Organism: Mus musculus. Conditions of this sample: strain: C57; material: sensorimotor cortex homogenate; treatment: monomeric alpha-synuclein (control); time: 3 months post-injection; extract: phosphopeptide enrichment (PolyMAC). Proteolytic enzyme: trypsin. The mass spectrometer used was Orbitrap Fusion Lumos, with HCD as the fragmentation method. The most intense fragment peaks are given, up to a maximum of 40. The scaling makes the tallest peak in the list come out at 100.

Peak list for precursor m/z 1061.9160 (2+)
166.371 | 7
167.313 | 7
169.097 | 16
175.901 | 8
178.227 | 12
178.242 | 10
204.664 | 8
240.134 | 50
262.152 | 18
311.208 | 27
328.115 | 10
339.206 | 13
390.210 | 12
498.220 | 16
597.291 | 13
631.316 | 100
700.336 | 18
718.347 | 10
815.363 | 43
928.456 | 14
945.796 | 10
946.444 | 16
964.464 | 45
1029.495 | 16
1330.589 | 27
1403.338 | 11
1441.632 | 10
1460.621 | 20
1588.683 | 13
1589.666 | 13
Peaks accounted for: y2+ +SR 262.15 | y3+ +Q 390.21 | y6+ +PGS 631.32 | y7-H3PO4+ 700.34 | y8-H3PO4+ 815.36 | y9-H3PO4+ 928.46 | y10-H3PO4+ 1029.50 | y13-H3PO4+ 1330.59 | y15-H3PO4+ 1588.68 | b3-H3PO4+ 240.13 | b4-H3PO4+ 339.21 | b6-H3PO4+ 597.29
Best match: VAS(ph)VEEGDETLDS(ph)PGSQSR - 0.99
Chemical formula: C78H129N23O42P2; Precursor error: +1.6 ppm; Protein match: 1-phosphatidylinositol 4,5-bisphosphate phosphodiesterase eta-2 (Plch2, A2AP18); Protein positions: 674-692; Organism: Mus musculus; Observed mass: 2121.817 Da